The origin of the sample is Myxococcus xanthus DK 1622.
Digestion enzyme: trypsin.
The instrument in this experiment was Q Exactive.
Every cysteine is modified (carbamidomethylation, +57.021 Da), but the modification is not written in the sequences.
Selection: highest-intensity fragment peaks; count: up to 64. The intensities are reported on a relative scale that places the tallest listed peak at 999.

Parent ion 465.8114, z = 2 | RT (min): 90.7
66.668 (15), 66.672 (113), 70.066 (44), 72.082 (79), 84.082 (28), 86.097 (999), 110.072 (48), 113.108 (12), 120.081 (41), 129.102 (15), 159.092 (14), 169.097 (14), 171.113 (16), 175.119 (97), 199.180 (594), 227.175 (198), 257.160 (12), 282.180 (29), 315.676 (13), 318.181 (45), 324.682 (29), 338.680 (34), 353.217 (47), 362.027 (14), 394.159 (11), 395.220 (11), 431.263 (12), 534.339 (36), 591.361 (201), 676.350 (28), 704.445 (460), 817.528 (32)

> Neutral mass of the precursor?
Neutral mass: 929.608 Da; formula: (m/z − 1.00728) × 2.

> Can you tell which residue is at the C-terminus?
R = arginine.

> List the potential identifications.
LILGFLVR
P(correct): 99%

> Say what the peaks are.
86.097 [imm. L/I], 199.180 [a2], 704.445 [y6], 591.361 [y5], 227.175 [b2], 175.119 [y1], 72.082 [imm. V], 318.181 [int. LGF], 120.081 [imm. F], 534.339 [y4], 817.528 [y7], 171.113 [int. LG], 431.263 [int. ILGF], 257.160 [y2-NH3]

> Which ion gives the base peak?
m/z 86.097 is labelled imm. L/I, which refers to the immonium ion of leucine or isoleucine.

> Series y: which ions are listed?
y1, y4, y5, y6 and y7.

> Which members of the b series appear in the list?
b2.

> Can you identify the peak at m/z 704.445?
Identity of m/z 704.445: y6 - the last 6 residues (LGFLVR), charge 1+.